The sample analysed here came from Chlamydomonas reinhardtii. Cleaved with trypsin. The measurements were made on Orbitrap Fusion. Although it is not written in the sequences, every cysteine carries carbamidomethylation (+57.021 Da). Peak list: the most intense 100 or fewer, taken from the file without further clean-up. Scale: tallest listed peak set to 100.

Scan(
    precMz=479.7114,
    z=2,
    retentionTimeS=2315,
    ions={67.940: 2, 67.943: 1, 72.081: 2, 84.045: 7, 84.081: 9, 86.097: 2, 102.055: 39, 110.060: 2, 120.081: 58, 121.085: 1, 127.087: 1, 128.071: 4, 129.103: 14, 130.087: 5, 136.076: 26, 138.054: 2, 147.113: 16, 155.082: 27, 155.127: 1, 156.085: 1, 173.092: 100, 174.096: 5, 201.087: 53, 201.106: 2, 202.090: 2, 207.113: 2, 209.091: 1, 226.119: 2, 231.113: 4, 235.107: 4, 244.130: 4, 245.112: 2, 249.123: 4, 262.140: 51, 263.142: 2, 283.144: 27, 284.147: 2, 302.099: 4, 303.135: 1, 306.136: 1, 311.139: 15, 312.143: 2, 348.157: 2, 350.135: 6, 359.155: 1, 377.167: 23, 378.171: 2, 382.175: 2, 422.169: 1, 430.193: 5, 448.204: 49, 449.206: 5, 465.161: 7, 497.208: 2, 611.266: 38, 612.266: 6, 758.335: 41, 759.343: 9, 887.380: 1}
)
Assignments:
| m/z | ion |
|---|---|
| 147.113 | y1 |
| 262.140 | y2 |
| 377.167 | y3 |
| 448.204 | y4 |
| 611.266 | y5 |
| 306.136 | y5(2+) |
| 758.335 | y6 |
| 887.380 | y7 |
| 201.087 | b2 |
| 348.157 | b3 |
| 129.103 | y1-18 |
| 130.087 | y1-17 |
| 244.130 | y2-18 |
| 245.112 | y2-17 |
| 359.155 | y3-18 |
| 430.193 | y4-18 |
| 173.092 | a2 |
| 207.113 | YA-28 internal |
| 235.107 | YA internal |
| 283.144 | FY-28 internal |
| 302.099 | ADD internal |
| 311.139 | FY internal |
| 350.135 | YAD internal |
| 382.175 | FYA internal |
| 465.161 | YADD internal |
| 84.045 | Imm-E-18 |
| 84.081 | Imm-K-17 |
| 102.055 | Imm-E |
| 120.081 | Imm-F |
| 136.076 | Imm-Y |
| 121.085 | Imm-F 13C |
| 174.096 | a2 13C |
| 202.090 | b2 13C |
| 263.142 | y2 13C |
| 284.147 | FY-28 internal 13C |
| 312.143 | FY internal 13C |
| 378.171 | y3 13C |
| 449.206 | y4 13C |
| 612.266 | y5 13C |
| 759.343 | y6 13C |
Peptide: AEFYADDK - 0.99
Calculated mass: 957.4080 Da; Precursor error: +0.3 ppm; Cleavages seen: 7 of 7; Neutral mass: 957.408 Da